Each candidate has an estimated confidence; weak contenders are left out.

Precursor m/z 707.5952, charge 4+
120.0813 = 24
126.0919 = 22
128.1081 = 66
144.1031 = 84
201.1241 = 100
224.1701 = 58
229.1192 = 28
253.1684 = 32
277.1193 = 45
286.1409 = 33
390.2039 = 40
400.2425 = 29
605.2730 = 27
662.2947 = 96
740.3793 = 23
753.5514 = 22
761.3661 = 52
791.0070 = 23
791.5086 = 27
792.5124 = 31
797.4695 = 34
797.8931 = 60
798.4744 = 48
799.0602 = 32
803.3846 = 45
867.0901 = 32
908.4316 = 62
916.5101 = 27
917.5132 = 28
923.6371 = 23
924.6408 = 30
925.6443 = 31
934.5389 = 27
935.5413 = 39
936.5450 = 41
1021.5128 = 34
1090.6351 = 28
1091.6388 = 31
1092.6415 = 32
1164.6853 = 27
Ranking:
  DLGFNMDKVNVN(deam)GGAIALGHPVGASGC(cam)R, 0.60
Peak assignments: 803.3846: y8; 740.3793: y16^2; 797.8931: y17^2; 799.0602: y24^3; 867.0901: y26^3; 229.1192: b2; 286.1409: b3; 201.1241: a2; 120.0813: imm F

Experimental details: Sample details: organism: mouse cecal microbiota; treatment: 100% U-13C glucose labelling; medium: deoxygenated M9 medium with 0.3 g/L sodium thioglycolate; setting: anaerobic incubation. Enzymatic digestion was performed using trypsin. Acquisition details: instrument Orbitrap Fusion Lumos, fragmentation HCD.